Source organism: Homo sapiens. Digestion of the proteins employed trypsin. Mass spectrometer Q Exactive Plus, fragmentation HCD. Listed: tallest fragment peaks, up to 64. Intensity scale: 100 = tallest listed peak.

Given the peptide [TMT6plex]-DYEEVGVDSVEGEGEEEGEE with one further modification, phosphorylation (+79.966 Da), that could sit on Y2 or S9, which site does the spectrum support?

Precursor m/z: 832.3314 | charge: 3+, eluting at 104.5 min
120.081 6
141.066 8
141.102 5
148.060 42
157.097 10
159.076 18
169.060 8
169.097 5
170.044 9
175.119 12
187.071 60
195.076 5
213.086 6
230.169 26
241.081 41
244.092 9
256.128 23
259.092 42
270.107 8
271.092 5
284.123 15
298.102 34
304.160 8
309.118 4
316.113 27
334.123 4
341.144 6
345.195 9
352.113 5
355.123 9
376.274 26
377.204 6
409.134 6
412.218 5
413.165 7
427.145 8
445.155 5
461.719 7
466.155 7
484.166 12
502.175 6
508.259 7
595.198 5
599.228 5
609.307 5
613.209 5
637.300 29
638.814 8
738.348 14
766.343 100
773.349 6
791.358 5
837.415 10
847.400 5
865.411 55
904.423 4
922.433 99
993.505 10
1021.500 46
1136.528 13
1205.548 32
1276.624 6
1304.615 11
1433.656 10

The modification resides on S9; written in full, [TMT6plex]-DYEEVGVDS[Phospho]VEGEGEEEGEE. Localization to S9 is in line with b4 at 766.343, b5 at 865.411 and b6 at 922.433; localization to Y2 is not.

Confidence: high
Peak assignments: y1 148.060, int. VG 157.097, int. EG-28 159.076, int. EG-18 169.060, int. EG 187.071, whole tag 230.169, int. GEG 244.092, y2-18 259.092, y3-18 316.113, y3 334.123, b1 345.195, y4-18 445.155, b2 508.259, a3 609.307, b3 637.300, a4 738.348, b4 766.343, a5 837.415, b5-18 847.400, b5 865.411, b6-18 904.423, b6 922.433, a7 993.505, b7 1021.500, b8 1136.528, b9-98 1205.548, b10-98 1304.615, b11-98 1433.656